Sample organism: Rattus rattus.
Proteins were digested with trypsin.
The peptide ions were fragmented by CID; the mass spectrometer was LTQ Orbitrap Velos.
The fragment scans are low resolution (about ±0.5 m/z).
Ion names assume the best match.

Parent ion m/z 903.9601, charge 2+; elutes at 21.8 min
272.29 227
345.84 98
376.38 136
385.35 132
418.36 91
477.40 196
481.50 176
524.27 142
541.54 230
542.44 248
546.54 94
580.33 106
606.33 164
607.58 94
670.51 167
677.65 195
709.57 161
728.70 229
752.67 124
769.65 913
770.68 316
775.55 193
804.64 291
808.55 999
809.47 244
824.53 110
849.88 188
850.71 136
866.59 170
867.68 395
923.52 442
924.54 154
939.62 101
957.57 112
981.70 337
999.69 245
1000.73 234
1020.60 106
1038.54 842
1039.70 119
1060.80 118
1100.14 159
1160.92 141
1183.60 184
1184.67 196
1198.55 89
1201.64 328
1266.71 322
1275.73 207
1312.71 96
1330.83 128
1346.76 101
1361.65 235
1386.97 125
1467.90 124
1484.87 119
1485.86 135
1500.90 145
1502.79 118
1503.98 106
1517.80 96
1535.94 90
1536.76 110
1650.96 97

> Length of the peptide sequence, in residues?
Length: 13 residues.

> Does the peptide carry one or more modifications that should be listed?
Yes, this peptide carries an iTRAQ 8-plex tag on the N-terminus.

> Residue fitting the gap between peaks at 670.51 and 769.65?
Gap 99.14: valine (V), residue mass 99.07.

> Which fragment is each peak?
272.29,y2
541.54,y4
670.51,y5
769.65,y6
385.35,y6++
999.69,y8
1201.64,y10
1330.83,y11
376.38,b1
477.40,b2
606.33,b3
808.55,b5
923.52,b6
1038.54,b7
1266.71,b9
1535.94,b11
866.59,y7-H2O
1184.67,y10-NH3
1312.71,y11-H2O
1020.60,b7-H2O
1517.80,b11-H2O
770.68,y6 iso1
809.47,b5 iso1
924.54,b6 iso1
1039.70,b7 iso1

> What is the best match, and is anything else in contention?
[+304.2054]-ATESDDDVELRPR (0.99)